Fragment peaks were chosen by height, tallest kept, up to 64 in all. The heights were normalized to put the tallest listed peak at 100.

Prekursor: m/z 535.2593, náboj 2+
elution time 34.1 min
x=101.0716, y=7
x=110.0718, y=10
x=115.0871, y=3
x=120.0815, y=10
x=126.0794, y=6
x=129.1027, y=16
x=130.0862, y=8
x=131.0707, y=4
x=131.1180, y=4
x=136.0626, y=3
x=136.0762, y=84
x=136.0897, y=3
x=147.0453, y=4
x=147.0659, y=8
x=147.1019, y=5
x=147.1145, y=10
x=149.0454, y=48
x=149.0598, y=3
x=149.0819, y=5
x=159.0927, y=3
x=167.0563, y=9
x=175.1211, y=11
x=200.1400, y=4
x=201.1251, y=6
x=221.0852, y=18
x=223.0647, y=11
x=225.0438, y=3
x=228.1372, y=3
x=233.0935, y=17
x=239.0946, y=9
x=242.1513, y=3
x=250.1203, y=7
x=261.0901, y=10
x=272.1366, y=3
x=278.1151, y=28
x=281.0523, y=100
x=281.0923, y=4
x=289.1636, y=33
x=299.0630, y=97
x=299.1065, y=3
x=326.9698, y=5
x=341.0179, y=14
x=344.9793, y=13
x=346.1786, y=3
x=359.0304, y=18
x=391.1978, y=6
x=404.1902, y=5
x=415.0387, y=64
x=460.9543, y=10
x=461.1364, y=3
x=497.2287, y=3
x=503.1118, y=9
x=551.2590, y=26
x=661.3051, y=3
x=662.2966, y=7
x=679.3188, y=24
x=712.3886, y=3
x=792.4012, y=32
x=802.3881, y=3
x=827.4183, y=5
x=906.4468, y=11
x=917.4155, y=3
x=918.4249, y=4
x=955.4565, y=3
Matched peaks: 175.1211 -> y1, 289.1636 -> y2, 404.1902 -> y3, 551.2590 -> y4, 679.3188 -> y5, 792.4012 -> y6, 906.4468 -> y7, 278.1151 -> b2, 391.1978 -> b3, 272.1366 -> y2-NH3, 661.3051 -> y5-H2O, 662.2966 -> y5-NH3, 261.0901 -> b2-NH3, 250.1203 -> a2, 101.0716 -> immonium Q, 120.0815 -> immonium F, 136.0762 -> immonium Y
Proposed peptide: YNLQFDNR, almost certain, 99%
Theoretical neutral mass: 1068.4989 Da
Precursor error: +4.8 ppm
Cleavages seen: 7 of 7
Protein: Sorting assembly machinery 37 kDa subunit (SAM37, P50110)
Protein positions: 221-228

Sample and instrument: The sample was taken from Saccharomyces cerevisiae. Recorded for this sample: material: mitochondria; genotype: fmp40 deletion; method: Orbitrap Exploris 480, DDA positive mode. Digestion: trypsin. Fragmented by HCD.